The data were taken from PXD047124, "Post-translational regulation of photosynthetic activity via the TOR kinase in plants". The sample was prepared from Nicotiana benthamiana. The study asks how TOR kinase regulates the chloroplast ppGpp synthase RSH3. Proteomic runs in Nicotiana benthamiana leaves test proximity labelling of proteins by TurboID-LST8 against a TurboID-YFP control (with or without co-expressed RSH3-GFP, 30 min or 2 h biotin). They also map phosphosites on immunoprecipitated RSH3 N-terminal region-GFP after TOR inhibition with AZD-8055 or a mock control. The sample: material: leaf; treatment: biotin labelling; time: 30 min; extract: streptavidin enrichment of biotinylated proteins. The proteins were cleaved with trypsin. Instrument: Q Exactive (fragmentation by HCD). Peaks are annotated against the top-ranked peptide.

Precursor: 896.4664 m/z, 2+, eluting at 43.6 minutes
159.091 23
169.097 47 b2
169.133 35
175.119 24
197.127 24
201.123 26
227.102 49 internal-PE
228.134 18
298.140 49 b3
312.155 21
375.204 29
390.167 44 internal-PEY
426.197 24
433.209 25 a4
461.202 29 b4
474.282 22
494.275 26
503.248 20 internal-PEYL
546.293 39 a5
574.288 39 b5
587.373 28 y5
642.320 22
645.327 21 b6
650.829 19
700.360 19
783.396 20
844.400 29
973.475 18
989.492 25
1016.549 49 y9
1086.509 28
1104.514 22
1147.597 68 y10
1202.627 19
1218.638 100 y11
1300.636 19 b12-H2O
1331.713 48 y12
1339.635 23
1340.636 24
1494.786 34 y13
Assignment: APEYLAMNESVLDLVK
How sure: fairly high
Formula: C80H130N18O26S
Theoretical neutral mass: 1790.9124 Da
Cleavages seen: 7 of 15
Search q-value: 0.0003
Residues whose order the peaks leave open: A1-P2, N8-V11, L12-K16